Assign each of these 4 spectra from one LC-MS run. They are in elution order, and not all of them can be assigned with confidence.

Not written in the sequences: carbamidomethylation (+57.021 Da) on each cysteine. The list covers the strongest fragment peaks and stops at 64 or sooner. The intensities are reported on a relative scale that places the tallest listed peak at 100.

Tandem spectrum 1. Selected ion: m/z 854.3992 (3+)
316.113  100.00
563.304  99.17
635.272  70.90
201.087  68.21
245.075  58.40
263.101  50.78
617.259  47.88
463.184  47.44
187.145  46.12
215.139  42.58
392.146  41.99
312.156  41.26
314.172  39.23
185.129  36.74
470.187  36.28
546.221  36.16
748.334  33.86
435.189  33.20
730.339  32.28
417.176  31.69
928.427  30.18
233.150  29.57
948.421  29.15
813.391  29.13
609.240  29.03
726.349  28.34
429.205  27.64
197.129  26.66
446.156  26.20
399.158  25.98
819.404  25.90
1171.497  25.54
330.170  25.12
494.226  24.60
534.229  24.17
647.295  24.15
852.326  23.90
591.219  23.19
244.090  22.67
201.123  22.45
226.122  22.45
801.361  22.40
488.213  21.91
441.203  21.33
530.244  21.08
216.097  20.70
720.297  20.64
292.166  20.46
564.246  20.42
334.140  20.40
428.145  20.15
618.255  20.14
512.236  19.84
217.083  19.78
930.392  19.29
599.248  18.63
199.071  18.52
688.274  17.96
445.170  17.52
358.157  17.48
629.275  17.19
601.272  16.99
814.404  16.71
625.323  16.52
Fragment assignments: 233.150 y2 +TL | 563.304 y5 +KDS | 813.391 y7 +SY | 928.427 y8 +D | 1171.497 y10 +NE | 435.189 b4 | 635.272 b6 +EA | 819.404 b8 +IA | 948.421 b9 +E | 215.139 y2-H2O | 417.176 b4-H2O | 546.221 b5-H2O | 617.259 b6-H2O | 730.339 b7-H2O | 292.166 a3 | 314.172 EAI internal | 316.113 DEA internal | 334.140 AFD internal | 392.146 FDE internal | 446.156 NEDS internal | 463.184 AFDE internal | 494.226 DSYK internal
Top hit: TAFDEAIAELDTLNEDSYKDSTL (high)
Modifications: none; Theoretical neutral mass: 2560.1704 Da; Order not fixed by the main ion series: T1-D4, E5-A6, I7-A8, L10-L13, N14-E15, S17-Y18, K19-S21, T22-L23

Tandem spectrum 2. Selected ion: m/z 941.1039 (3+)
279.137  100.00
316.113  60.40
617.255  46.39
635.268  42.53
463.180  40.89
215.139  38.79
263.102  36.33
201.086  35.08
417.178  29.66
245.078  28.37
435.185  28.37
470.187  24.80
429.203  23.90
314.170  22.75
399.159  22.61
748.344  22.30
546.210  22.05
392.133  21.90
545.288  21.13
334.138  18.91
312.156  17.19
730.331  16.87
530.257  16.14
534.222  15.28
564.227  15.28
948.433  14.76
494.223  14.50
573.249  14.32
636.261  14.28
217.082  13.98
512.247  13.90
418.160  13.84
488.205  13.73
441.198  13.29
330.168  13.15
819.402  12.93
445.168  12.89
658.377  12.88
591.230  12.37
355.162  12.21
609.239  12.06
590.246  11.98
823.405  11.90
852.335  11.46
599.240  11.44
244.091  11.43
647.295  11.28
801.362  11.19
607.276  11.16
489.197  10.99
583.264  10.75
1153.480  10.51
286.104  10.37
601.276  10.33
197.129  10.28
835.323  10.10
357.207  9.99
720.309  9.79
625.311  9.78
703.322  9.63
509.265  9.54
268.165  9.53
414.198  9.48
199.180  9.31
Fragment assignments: 279.137 y2 +IM(ox) | 435.185 b4 | 564.227 b5 +E | 635.268 b6 +A | 748.344 b7 +I | 819.402 b8 +A | 948.433 b9 +E | 215.139 y2-CH4SO | 417.178 b4-H2O | 546.210 b5-H2O | 617.255 b6-H2O | 730.331 b7-H2O | 801.362 b8-H2O | 314.170 EAI internal | 316.113 DEA internal | 334.138 AFD internal | 463.180 AFDE internal | 494.223 DSYK internal
Top hit: TAFDEAIAELDTLNEDSYKDSTLIM(ox) (high)
Modifications: oxidation on M25; Theoretical neutral mass: 2820.2899 Da; Order not fixed by the main ion series: T1-D4, L10-L23, I24-M25

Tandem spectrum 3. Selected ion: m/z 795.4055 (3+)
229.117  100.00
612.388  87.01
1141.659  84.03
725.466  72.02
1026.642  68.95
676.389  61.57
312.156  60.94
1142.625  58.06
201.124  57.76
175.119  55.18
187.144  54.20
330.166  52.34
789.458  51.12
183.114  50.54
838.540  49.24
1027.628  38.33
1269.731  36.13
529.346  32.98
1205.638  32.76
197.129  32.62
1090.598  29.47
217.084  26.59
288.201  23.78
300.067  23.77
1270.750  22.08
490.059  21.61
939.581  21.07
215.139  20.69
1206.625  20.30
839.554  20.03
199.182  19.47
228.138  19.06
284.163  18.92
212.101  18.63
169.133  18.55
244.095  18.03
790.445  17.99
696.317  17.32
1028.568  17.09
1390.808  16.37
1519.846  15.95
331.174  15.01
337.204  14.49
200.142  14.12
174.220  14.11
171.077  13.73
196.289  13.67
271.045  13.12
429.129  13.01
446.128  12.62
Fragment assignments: 175.119 y1 +R | 288.201 y2 +L | 529.346 y4 +QL | 676.389 y5 +M(ox) | 789.458 y6 +I | 1205.638 y10 | 229.117 b2 +LD | 330.166 b3 +T | 725.466 y6-CH4SO | 1141.659 y10-CH4SO | 1519.846 y13-CH4SO | 312.156 b3-H2O | 201.124 a2
Top hit: LDTLNEDSYKDSTLIM(ox)QLLR (high)
Modifications: oxidation on M16; Theoretical neutral mass: 2383.1941 Da; Order not fixed by the main ion series: L1-D2, L4-K10, D11-L14, Q17-L18

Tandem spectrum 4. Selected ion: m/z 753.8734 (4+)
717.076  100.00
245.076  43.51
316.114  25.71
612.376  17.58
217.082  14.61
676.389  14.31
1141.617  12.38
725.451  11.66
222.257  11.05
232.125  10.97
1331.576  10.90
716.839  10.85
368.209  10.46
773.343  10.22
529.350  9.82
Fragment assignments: 529.350 y4 | 676.389 y5 +M(ox) | 245.076 b2 +DE | 316.114 b3 +A | 217.082 a2
Top hit: DEAIAELDTLNEDSYKDSTLIM(ox)QLLR (low)

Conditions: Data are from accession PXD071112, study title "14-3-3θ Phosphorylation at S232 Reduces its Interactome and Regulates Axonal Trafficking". Species sampled: Mus musculus. Protease: trypsin. Instrument = LTQ Orbitrap Velos; fragmentation = HCD.